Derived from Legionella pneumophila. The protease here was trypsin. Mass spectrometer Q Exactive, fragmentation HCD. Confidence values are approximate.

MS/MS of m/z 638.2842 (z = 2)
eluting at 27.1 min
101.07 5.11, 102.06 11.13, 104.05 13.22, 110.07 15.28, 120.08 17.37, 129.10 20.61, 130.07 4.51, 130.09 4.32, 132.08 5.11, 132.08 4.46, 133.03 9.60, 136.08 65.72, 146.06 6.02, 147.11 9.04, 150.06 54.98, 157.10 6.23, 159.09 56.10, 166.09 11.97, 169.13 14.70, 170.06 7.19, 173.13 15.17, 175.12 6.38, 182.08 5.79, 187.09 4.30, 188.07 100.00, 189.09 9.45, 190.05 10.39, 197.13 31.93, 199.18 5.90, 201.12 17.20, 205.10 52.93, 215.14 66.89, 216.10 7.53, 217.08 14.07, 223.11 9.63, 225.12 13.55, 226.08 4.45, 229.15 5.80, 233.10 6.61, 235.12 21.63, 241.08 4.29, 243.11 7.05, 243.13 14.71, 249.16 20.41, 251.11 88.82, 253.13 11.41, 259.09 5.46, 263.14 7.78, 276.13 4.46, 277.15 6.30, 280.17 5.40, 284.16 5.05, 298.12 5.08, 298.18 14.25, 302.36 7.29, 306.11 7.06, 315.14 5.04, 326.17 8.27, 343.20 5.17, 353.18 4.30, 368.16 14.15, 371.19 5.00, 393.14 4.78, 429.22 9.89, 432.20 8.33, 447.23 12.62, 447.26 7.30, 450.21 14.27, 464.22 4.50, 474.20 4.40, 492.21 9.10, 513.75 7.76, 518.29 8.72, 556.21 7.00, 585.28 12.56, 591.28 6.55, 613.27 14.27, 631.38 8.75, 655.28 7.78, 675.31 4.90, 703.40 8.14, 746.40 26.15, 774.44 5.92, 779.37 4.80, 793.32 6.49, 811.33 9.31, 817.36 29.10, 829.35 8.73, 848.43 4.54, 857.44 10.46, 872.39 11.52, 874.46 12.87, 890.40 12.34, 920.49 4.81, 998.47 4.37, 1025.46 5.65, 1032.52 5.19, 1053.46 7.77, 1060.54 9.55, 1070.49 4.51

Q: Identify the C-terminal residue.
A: M = methionine.

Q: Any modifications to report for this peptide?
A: Yes, specifically oxidation on M5.

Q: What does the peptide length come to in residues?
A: Residues: 12.

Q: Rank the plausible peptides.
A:
1. YSSAM(ox)VSSPVTM [99%]

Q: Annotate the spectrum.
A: y1 = 150.06 | y4 = 447.23 | b2 = 251.11 | b5 = 556.21 | b6 = 655.28 | b8 = 829.35 | b10 = 1025.46 | y2-H2O = 233.10 | y4-H2O = 429.22 | b5-CH4SO = 492.21 | b6-CH4SO = 591.28 | b8-H2O = 811.33 | a2 = 223.11 | internal PVT-H2O = 280.17 | internal SPV = 284.16 | internal PVT = 298.18 | internal SAM(ox) = 306.11 | internal VSSP = 371.19 | internal SSAM(ox) = 393.14 | immonium M = 104.05 | immonium Y = 136.08

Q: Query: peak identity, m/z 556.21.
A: mz=556.21; ion=b5; description=the first 5 residues (YSSAM), charge 1+

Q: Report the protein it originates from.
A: UPF0422 protein lpg2959 (lpg2959, Q5ZRC3), residues 277 to 288.